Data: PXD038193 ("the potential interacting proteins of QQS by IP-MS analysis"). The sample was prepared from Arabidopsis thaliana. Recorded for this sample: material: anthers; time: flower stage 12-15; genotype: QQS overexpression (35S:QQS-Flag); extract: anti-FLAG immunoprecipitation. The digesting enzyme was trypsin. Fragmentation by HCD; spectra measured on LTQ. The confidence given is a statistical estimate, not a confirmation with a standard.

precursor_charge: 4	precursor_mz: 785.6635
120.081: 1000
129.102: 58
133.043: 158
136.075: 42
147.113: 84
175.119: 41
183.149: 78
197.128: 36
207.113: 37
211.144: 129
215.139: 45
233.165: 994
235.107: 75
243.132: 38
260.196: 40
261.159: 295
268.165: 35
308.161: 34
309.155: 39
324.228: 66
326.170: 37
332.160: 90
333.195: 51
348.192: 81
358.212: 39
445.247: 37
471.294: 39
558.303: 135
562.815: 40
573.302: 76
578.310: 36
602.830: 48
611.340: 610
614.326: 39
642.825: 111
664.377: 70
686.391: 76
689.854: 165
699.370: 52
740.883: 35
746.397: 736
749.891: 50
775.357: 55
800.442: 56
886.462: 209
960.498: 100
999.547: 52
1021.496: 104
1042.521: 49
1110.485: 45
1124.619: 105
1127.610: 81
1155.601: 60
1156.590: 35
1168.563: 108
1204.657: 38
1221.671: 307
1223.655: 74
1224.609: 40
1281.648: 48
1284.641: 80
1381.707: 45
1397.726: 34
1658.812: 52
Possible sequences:
1. FLSDDSTLRPVAIELTC[Carbamidomethyl]PPNINKPQWK (confidence 0.90)
Mods: carbamidomethylation on C17; Molecular formula: C141H223N37O42S; Calculated monoisotopic mass: 3138.6172 Da; Explained intensity: 61%; Bonds covered: 10 of 26; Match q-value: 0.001; Neutral mass: 3138.625 Da; Cleavage: one end was not made by the enzyme
Peak assignments: 120.081 imm. F, 129.102 y1-H2O, 133.043 imm. C(cam), 147.113 y1, 197.128 int PV, 215.139 int TL, 233.165 a2, 243.132 int IE, 261.159 b2, 268.165 int PVA, 309.155 int PPN, 333.195 y2, 348.192 b3, 558.303 y4, 562.815 y9++, 602.830 y10-NH3++, 611.340 y10++, 642.825 b12-H2O++, 664.377 int PPNINK, 686.391 y5, 699.370 b13-H2O++, 800.442 y6, 960.498 y25+++, 1124.619 y9, 1204.657 y10-NH3, 1221.671 y10, 1381.707 y11, 1397.726 b13-H2O